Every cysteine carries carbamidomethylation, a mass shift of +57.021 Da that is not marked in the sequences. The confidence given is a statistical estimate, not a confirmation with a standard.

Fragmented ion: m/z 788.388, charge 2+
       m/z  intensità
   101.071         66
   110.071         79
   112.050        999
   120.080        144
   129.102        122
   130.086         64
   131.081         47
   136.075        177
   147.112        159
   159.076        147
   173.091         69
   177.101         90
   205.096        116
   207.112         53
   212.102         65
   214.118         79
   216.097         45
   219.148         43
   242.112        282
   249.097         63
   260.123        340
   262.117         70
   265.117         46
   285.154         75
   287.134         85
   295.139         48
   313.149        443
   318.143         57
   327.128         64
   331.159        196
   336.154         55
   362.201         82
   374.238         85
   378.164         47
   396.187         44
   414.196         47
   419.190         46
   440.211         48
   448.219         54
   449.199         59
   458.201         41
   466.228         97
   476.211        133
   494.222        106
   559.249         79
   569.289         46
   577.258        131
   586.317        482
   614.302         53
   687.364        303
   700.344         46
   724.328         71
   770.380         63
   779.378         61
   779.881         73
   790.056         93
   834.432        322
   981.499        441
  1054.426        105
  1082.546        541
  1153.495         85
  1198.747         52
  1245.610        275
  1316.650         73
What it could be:
1. TGTAYTFFTPN[Deamidated]NIK (0.90)
2. TGTAYTFFTPNN[Deamidated]IK (0.05)
The doubt is over which residue is modified.
Modifications: deamidation on N11
Chemical formula: C73H106N16O23
Calculated mass: 1574.7617 Da
Matched intensity: 68%
Bond coverage: 10 of 13
Source protein: Probable ATP-dependent RNA helicase DDX5 (DDX5, P17844)
Protein positions: 438-451
Organism: Homo sapiens
Precursor neutral mass: 1574.761 Da
Interpreted peaks (top candidate): 120.080 -> imm(F); 129.102 -> y1-H2O; 130.086 -> y1-NH3; 131.081 -> a2; 136.075 -> imm(Y); 147.112 -> y1; 159.076 -> b2; 173.091 -> int. TA; 242.112 -> b3-H2O; 260.123 -> b3; 265.117 -> int. YT; 313.149 -> b4-H2O; 318.143 -> int. TAY-H2O; 327.128 -> int. PN[Deamidated]N; 331.159 -> b4; 336.154 -> int. TAY; 374.238 -> y3; 396.187 -> int. TFF; 440.211 -> int. PN[Deamidated]NI; 466.228 -> a5; 476.211 -> b5-H2O; 494.222 -> b5; 559.249 -> int. YTFF; 569.289 -> y5-NH3; 577.258 -> b6-H2O; 586.317 -> y5; 614.302 -> y10-H2O++; 687.364 -> y6; 700.344 -> y12-H2O++; 724.328 -> b7-H2O; 779.378 -> p-H2O++; 779.881 -> p-H2O++ 13C; 834.432 -> y7; 981.499 -> y8; 1082.546 -> y9; 1245.610 -> y10; 1316.650 -> y11

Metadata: The sample was prepared from Homo sapiens. Experimental condition: strain: K562; material: nuclei; treatment: UV crosslinking; dose: 0.4 J/cm2 UVC; extract: serial poly(A) RNA interactome capture; method: nanoLC-MS/MS Q Exactive Plus, data-dependent; fraction: strong anion exchange pH 8. Digested with trypsin. Fragmentation by HCD.